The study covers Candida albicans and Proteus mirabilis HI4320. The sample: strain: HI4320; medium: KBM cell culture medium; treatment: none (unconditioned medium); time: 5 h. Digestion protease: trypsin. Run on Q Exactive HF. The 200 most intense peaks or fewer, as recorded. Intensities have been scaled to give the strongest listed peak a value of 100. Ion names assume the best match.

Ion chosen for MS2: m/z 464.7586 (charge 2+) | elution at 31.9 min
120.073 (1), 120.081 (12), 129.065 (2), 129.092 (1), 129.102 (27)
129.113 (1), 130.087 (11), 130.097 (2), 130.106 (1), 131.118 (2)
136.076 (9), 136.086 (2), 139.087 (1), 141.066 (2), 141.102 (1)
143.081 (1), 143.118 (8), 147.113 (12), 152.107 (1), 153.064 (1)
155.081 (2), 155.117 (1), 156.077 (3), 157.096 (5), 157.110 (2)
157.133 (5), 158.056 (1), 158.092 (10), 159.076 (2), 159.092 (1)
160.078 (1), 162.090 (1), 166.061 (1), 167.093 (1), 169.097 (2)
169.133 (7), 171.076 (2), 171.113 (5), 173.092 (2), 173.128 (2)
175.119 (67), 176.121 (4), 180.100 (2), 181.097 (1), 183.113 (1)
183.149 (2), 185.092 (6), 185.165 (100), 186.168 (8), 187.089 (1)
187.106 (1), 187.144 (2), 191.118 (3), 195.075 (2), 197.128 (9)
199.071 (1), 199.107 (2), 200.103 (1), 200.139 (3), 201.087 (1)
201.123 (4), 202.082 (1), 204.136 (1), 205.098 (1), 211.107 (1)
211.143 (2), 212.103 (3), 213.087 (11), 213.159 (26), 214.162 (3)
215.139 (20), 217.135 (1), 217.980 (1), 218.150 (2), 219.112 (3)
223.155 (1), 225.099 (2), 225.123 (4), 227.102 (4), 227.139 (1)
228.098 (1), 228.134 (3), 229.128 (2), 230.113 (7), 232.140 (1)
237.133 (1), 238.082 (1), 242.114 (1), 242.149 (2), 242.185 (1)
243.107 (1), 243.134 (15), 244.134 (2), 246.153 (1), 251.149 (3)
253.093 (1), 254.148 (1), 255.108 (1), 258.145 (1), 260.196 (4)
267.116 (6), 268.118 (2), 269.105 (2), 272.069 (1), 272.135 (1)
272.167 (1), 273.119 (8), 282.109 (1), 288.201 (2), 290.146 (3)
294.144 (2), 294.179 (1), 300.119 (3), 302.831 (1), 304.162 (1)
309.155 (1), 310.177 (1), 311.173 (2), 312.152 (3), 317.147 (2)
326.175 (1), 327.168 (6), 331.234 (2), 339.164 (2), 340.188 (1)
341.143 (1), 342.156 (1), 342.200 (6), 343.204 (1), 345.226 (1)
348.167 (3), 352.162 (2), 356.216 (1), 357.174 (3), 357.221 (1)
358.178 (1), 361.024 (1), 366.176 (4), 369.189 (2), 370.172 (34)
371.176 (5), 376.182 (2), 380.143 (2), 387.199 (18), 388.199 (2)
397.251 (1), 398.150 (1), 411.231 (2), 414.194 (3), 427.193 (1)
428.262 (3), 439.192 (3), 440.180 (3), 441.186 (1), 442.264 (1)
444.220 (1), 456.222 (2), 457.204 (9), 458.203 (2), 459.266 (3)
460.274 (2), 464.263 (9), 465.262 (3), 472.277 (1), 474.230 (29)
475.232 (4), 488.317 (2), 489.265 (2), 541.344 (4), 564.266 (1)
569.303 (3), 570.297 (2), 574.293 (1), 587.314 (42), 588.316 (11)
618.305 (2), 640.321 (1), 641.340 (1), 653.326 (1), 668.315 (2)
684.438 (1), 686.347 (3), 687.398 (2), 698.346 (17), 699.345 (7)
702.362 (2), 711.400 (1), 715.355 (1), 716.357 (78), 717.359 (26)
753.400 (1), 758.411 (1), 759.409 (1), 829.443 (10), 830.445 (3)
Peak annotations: 175.12 y1 +R, 290.15 y2 +D, 387.20 y3 +P, 474.23 y4 +S, 587.31 y5 +L, 716.36 y6 +E, 829.44 y7 +I, 213.16 b2 +VI, 342.20 b3 +E, 157.11 y1-H2O, 158.09 y1-NH3, 272.14 y2-H2O, 273.12 y2-NH3, 369.19 y3-H2O, 370.17 y3-NH3, 456.22 y4-H2O, 457.20 y4-NH3, 569.30 y5-H2O, 698.35 y6-H2O, 185.17 a2, 157.10 SP-CO internal, 173.13 LS-CO internal, 183.11 LS-H2O internal, 185.09 SP internal, 201.12 LS internal, 213.09 PD internal, 215.14 IE-CO internal, 225.12 IE-H2O internal, 243.13 IE internal, 282.11 SPD-H2O internal, 300.12 SPD internal, 356.22 IEL internal, 129.11 immonium R, 176.12 y1 13C, 186.17 a2 13C, 214.16 b2 13C, 343.20 b3 13C, 371.18 y3-NH3 13C, 388.20 y3 13C, 458.20 y4-NH3 13C, 475.23 y4 13C, 588.32 y5 13C, 699.35 y6-H2O 13C, 717.36 y6 13C, 830.45 y7 13C
Assignment: VIELSPDR (99%)
Mods: none
Elemental formula: C40H69N11O14
Calculated mass: 927.5025 Da
Matched intensity: 63%
Observed mass: 927.503 Da
Residues the ladder does not order: none
Likely also present: IQNIELAK/2 at m/z 464.78, with 147.11 y1, 218.15 y2, 242.15 b2, 331.23 y3, 460.27 y4, 687.40 y6, 711.40 b6